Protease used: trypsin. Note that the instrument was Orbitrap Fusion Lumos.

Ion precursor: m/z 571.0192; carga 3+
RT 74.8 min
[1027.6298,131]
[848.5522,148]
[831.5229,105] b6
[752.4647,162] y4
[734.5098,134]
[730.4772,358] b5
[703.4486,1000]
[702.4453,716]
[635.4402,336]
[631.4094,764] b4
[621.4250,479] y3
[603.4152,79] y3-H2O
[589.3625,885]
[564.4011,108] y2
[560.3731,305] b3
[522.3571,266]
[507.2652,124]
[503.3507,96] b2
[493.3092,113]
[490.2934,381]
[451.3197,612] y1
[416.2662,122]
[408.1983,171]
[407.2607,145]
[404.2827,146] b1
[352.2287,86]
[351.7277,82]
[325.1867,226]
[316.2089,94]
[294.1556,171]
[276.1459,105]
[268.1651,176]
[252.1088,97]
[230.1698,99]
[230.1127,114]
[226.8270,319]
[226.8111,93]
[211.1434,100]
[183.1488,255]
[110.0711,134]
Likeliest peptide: [TMTpro]-VVGAVTQMGLK[TMTpro] - 0.99
Modified residues: a TMTpro tag on the N-terminus and a TMTpro tag on K11
Elemental formula: C64[13C]14H137N15[15N]4O20S
Monoisotopic mass: 1710.0359 Da
Matched intensity: 32%
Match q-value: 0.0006